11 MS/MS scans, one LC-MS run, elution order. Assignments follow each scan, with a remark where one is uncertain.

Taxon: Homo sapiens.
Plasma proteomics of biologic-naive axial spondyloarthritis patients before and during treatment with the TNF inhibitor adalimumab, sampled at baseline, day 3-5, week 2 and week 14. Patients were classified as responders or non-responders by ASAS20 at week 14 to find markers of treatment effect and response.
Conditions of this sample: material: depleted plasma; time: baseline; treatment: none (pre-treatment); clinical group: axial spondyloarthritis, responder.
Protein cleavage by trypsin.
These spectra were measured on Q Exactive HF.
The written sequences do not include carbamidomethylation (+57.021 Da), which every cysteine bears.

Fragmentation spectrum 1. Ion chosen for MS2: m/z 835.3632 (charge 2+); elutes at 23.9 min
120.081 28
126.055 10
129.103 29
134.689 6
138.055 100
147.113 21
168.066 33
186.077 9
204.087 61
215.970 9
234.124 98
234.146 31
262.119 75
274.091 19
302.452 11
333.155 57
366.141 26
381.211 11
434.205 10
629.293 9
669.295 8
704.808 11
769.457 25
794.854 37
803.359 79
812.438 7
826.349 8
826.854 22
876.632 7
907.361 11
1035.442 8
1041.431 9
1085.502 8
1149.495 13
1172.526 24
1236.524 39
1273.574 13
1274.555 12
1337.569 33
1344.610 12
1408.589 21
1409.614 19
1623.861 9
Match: NFATSNKM[Dioxidation]DM[Oxidation]TFSK
Conf.: 0.90
Fragment annotation: {"y1": 147.113, "y2": 234.146, "y3": 381.211, "y5": 629.293, "y7": 907.361, "y8": 1035.442, "y9": 1149.495, "y10": 1236.524, "y11": 1337.569, "y11^2+": 669.295, "y12": 1408.589, "y12^2+": 704.808, "b2": 262.119, "b3": 333.155, "b4": 434.205, "b9": 1041.431, "y1-18": 129.103, "y10-64": 1172.526, "y11-64": 1273.574, "y12-64": 1344.610, "a2": 234.124, "precursor-64^2+": 803.359, "precursor-18^2+": 826.349, "precursor-17^2+": 826.854, "immonium F": 120.081}

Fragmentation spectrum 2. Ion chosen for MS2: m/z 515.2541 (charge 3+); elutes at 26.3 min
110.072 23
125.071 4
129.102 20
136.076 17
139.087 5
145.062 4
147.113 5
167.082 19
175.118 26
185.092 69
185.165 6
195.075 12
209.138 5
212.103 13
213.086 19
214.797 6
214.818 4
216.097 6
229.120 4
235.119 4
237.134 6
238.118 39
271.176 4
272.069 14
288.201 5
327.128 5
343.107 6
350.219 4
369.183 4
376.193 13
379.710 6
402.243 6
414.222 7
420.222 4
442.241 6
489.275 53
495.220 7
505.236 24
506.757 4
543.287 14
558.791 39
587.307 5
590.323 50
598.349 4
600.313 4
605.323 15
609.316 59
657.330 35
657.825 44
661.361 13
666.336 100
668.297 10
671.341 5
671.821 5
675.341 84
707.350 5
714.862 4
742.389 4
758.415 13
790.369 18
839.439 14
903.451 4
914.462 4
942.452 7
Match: DPNTGRLN[Deamidated]GESNLR
Conf.: 0.99
Fragment annotation: {"y1": 175.118, "y2": 288.201, "y3": 402.243, "y4": 489.275, "y6": 675.341, "y7": 790.369, "y8": 903.451, "y10^2+": 558.791, "y11^2+": 609.316, "y12^2+": 666.336, "y13^2+": 714.862, "b2": 213.086, "b3": 327.128, "y2-17": 271.176, "y5-18": 600.313, "y6-18": 657.330, "y12-17^2+": 657.825, "b2-18": 195.075, "b7-17^2+": 369.183, "a2": 185.092, "int PN": 212.103, "int NT": 216.097, "int LN[Deamidated]": 229.120, "int GRLN[Deamidated]": 442.241}

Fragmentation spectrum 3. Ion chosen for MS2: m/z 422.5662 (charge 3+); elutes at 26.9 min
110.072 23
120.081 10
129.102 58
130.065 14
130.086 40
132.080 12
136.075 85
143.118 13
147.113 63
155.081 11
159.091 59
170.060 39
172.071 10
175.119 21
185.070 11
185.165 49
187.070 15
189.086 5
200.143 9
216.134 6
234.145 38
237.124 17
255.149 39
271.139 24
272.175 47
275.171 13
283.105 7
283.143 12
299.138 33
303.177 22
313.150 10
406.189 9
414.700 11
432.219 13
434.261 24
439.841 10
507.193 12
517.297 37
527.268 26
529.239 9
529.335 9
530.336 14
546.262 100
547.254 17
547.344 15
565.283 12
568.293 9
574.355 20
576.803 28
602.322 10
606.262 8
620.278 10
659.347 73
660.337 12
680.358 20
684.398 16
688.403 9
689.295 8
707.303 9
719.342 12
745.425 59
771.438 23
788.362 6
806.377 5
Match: LVN[Ammonia-loss]GQSHISLSK
Conf.: 0.45
Other possibilities: LVNGQ[Ammonia-loss]SHISLSK (prob. 0.30)
Fragment annotation under the best match: {"y1": 147.113, "y2": 234.145, "y4": 434.261, "y5": 547.344, "y6": 684.398, "y7": 771.438, "y10^2+": 527.268, "y11^2+": 576.803, "b7": 719.342, "y1-18": 129.102, "y1-17": 130.086, "y2-18": 216.134, "y5-18": 529.335, "y11-17^2+": 568.293, "a2": 185.165, "int N[Ammonia-loss]GQ": 283.105, "immonium H": 110.072}

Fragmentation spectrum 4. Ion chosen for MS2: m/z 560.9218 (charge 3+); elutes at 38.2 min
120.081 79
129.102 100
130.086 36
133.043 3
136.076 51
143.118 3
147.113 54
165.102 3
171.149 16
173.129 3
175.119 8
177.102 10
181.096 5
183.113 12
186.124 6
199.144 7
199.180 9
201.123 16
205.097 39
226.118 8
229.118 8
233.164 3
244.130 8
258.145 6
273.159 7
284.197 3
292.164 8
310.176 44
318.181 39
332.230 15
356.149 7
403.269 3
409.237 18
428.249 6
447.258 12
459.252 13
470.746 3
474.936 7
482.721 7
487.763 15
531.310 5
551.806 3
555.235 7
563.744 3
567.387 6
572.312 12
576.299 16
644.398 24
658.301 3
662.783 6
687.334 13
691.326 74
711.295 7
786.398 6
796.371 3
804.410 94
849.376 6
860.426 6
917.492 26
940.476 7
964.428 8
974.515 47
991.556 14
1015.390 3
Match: LDKACEPGVDYVYK with an aluminium ion in place of three protons (+23.958 Da); the site is not settled
Conf.: 0.90
Fragment annotation: {"y1": 147.113, "y2": 310.176, "y3": 409.237, "y4": 572.312, "y5": 711.295, "y5^2+": 356.149, "y8": 964.428, "y8^2+": 482.721, "y11^2+": 662.783, "b2": 229.118, "b4": 428.249, "b10^2+": 555.235, "y1-18": 129.102, "y1-17": 130.086, "y2-18": 292.164, "y7-18": 849.376, "b7-18": 796.371, "a2": 201.123, "immonium C(cam)": 133.043, "immonium Y": 136.076}

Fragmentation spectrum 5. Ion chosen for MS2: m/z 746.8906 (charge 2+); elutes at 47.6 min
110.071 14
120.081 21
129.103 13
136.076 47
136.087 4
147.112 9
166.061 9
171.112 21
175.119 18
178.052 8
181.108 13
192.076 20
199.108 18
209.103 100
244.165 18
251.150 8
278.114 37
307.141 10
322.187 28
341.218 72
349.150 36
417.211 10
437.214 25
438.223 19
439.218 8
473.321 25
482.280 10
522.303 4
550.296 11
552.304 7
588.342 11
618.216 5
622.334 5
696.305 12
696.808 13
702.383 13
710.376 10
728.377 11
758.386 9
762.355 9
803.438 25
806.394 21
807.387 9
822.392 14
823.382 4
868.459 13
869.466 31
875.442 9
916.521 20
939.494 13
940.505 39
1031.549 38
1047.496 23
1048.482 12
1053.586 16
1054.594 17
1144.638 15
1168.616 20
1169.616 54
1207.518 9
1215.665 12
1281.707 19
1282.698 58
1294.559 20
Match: YNALDLTNN[Deamidated]GKLR
Conf.: 0.98
Fragment annotation: {"y1": 175.119, "y4": 473.321, "y5": 588.342, "y6": 702.383, "y7": 803.438, "y8": 916.521, "y9": 1031.549, "y10": 1144.638, "y11": 1215.665, "b2": 278.114, "b3": 349.150, "immonium Y": 136.076}

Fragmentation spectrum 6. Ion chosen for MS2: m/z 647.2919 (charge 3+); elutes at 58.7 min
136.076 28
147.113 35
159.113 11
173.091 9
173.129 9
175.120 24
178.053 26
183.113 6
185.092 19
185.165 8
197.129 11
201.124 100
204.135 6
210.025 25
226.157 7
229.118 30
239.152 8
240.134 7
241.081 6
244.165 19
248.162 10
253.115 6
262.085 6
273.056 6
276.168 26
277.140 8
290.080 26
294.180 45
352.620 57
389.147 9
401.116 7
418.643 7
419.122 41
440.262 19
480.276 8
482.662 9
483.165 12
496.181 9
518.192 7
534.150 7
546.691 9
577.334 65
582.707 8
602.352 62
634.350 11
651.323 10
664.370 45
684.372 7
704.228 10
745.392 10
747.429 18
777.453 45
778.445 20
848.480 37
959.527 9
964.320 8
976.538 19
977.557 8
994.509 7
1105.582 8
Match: HRLEDMEQALSPSVFK plus an iron(III) ion in place of three protons (+52.911 Da), site not determined
Conf.: 0.90
Fragment annotation: {"y1": 147.113, "y2": 294.180, "y3^2+": 197.129, "y4": 480.276, "y5": 577.334, "y6": 664.370, "y7": 777.453, "y8": 848.480, "y9": 976.538, "y10": 1105.582, "b5": 704.228, "b5^2+": 352.620, "b7": 964.320, "b7^2+": 482.662, "b8^2+": 546.691, "y9-17": 959.527, "b2-17": 277.140, "int MEQ": 389.147}

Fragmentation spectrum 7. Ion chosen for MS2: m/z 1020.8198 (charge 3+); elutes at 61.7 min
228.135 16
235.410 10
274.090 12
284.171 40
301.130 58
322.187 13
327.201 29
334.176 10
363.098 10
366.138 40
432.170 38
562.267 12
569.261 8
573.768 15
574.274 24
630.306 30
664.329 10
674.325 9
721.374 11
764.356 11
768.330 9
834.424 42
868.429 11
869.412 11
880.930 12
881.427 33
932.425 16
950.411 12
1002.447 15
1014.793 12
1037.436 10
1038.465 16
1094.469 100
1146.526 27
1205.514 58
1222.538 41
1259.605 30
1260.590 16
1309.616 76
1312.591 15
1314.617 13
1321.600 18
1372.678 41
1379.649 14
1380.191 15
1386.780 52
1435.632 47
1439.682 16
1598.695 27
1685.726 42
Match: YHMKADSVVDLLSYNVQGSGETTYDHK selected as M+3
Conf.: 0.99
Fragment annotation: {"y2": 284.171, "y4": 562.267, "y6": 764.356, "y8": 950.411, "y9": 1037.436, "y10": 1094.469, "y11": 1222.538, "y12": 1321.600, "y13": 1435.632, "y14": 1598.695, "y15": 1685.726, "b2": 301.130, "b3": 432.170, "b8": 932.425, "b10": 1146.526, "b10^2+": 573.768, "b11": 1259.605, "b11^2+": 630.306, "b12": 1372.678, "y11-17": 1205.514, "b13-18^2+": 721.374, "int VQ": 228.135, "b10^2+ M+1": 574.274}

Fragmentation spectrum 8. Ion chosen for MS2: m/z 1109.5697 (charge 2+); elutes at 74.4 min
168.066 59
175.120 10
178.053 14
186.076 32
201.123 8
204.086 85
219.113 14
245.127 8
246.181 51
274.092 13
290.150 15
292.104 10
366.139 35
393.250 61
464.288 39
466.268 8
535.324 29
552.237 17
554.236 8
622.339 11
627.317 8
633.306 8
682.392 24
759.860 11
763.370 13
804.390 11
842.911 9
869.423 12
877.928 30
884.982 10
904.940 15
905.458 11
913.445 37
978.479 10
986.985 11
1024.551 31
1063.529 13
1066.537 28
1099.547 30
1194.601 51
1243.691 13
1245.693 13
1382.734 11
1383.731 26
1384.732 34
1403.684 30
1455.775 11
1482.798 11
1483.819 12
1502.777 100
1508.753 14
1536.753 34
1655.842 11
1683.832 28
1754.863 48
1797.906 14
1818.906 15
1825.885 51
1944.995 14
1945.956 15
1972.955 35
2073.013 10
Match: GYTQQ[Deamidated]LAFRQPSSAFAAFVK
Conf.: 0.65
Other possibilities: GYTQ[Deamidated]QLAFRQPSSAFAAFVK (prob. 0.20)
Fragment annotation under the best match: {"y2": 246.181, "y3": 393.250, "y4": 464.288, "y5": 535.324, "y6": 682.392, "y10": 1024.551, "y13": 1455.775, "y16^2+": 884.982, "b7": 763.370, "b9": 1066.537, "b10": 1194.601, "b14": 1536.753, "b15": 1683.832, "b16": 1754.863, "b16^2+": 877.928, "b17": 1825.885, "b17^2+": 913.445, "b18": 1972.955, "b18^2+": 986.985, "b14-18^2+": 759.860, "b16-17^2+": 869.423, "b17-17^2+": 904.940, "b18-17^2+": 978.479, "a14": 1508.753, "a17": 1797.906, "int AF": 219.113, "int AFA": 290.150}

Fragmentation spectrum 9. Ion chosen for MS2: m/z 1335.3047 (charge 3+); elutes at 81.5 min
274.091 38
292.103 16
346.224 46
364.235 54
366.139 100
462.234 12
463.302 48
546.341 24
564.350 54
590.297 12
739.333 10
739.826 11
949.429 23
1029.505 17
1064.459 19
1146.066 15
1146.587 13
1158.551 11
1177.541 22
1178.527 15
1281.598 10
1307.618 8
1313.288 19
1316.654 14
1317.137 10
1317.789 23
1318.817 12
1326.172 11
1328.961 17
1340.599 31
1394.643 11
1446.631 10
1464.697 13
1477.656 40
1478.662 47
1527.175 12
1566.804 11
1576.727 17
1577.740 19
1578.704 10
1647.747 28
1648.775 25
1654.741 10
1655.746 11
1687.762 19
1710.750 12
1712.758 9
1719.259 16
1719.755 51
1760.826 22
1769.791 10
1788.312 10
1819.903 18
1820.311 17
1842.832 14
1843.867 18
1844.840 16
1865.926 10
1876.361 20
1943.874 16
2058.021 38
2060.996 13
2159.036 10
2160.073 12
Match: no confident match

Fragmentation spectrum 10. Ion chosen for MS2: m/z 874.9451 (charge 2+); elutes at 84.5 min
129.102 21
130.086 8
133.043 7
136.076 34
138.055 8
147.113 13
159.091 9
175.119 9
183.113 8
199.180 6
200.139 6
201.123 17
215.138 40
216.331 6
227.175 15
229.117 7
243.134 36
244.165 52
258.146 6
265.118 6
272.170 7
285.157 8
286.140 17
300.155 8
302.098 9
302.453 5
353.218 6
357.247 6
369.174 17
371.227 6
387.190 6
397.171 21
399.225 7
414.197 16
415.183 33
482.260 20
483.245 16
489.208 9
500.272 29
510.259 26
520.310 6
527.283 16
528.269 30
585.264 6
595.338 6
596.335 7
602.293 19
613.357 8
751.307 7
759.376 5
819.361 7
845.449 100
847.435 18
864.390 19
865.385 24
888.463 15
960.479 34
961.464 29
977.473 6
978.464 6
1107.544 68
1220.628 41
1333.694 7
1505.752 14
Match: IEGN[Deamidated]LIFDPNNYLPK selected as M+1
Conf.: 0.90
Fragment annotation: {"y1": 147.113, "y2": 244.165, "y3": 357.247, "y4": 520.310, "y7": 845.449, "y8": 960.479, "y9": 1107.544, "y10": 1220.628, "y11": 1333.694, "y13": 1505.752, "b2": 243.134, "b3": 300.155, "b4": 415.183, "b5": 528.269, "y1-18": 129.102, "y1-17": 130.086, "b4-18": 397.171, "b5-18": 510.259, "a2": 215.138, "a5": 500.272, "int LI-28": 199.180, "int N[Deamidated]L-28": 201.123, "int LI": 227.175, "int N[Deamidated]L": 229.117, "int GN[Deamidated]L": 286.140, "int EGN[Deamidated]": 302.098, "int GN[Deamidated]LI": 399.225, "int PNNY": 489.208, "int PNNYL": 602.293, "immonium Y": 136.076}

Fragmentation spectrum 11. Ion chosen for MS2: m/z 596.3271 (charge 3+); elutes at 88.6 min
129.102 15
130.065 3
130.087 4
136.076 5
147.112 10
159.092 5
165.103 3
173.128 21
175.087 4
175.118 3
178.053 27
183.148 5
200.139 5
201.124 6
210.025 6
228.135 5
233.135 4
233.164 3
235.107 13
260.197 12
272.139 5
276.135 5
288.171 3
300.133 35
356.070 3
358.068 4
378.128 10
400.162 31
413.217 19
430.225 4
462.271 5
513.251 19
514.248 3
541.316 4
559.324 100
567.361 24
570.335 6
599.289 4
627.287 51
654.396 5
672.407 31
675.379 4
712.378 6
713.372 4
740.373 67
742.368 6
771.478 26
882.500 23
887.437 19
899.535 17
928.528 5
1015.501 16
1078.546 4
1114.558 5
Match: SLRTTIGEAFERLHR selected as M+1
Conf.: 0.35
Fragment annotation: {"y1": 175.118, "y7": 928.528, "y9": 1114.558, "b2": 201.124, "b5": 559.324, "b6": 672.407, "b5-18": 541.316, "b6-18": 654.396, "a2": 173.128}